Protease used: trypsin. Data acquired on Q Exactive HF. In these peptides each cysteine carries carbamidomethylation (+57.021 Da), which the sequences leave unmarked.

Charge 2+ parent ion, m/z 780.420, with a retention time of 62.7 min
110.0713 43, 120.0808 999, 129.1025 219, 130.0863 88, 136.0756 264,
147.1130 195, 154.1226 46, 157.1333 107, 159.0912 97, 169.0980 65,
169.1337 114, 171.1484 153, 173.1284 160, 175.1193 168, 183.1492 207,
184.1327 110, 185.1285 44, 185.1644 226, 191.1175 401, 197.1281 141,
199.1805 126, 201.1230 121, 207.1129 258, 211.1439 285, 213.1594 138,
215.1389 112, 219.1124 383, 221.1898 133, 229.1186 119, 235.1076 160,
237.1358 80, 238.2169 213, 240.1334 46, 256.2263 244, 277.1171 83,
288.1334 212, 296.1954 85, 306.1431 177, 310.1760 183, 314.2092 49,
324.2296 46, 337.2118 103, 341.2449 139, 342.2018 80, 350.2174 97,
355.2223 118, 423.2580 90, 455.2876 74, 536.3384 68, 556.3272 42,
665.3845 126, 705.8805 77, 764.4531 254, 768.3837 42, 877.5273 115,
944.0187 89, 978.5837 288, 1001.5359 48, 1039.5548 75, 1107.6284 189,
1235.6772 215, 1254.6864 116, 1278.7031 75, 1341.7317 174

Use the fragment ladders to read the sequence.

Precursor m/z 780.420, charge 2+, neutral mass 1558.825 Da.

Start at 19.018 (water plus a proton) and follow the y series from the C-terminus:
y1 147.1130: +128.0952 = K
y2 310.1760: +163.0630 = Y
y3 423.2580: +113.0820 = L/I
y4 536.3384: +113.0804 = L/I
y5 665.3845: +129.0461 = E
y6 764.4531: +99.0686 = V
y7 877.5273: +113.0742 = L/I
y8 978.5837: +101.0564 = T
y9 1107.6284: +129.0447 = E
y10 1254.6864: +147.0580 = F
y11 1341.7317: +87.0453 = S
Gap from the last y ion to MH+: 218.10 = possibly A + F

b ladder (N-terminus first), start = proton (1.007):
b2 219.1124: +218.1051 = possibly A + F
b3 306.1431: +87.0307 = S

Result: {218.1051}SFETLVELLYK, incomplete where a mass is shown. Leu and Ile weigh the same, so both are written L.

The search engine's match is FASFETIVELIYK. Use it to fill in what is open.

FA weighs 218.106, for the gap of 218.1051.
Its calculated mass is 1558.828 Da, and the precursor gives 1558.825.

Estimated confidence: 0.99
Assigned peaks: 147.1130 = y1; 310.1760 = y2; 423.2580 = y3; 536.3384 = y4; 665.3845 = y5; 764.4531 = y6; 877.5273 = y7; 978.5837 = y8; 1107.6284 = y9; 1254.6864 = y10; 1341.7317 = y11; 219.1124 = b2; 306.1431 = b3; 129.1025 = y1-H2O; 130.0863 = y1-NH3; 288.1334 = b3-H2O; 191.1175 = a2; 185.1644 = internal-IV-CO; 197.1281 = internal-TI-H2O; 201.1230 = internal-VE-CO; 207.1129 = internal-SF-CO; 213.1594 = internal-IV; 215.1389 = internal-TI; 229.1186 = internal-VE; 235.1076 = internal-SF; 277.1171 = internal-FE; 296.1954 = internal-TIV-H2O; 314.2092 = internal-TIV; 342.2018 = internal-IVE; 455.2876 = internal-IVEL; 120.0808 = immonium F; 136.0756 = immonium Y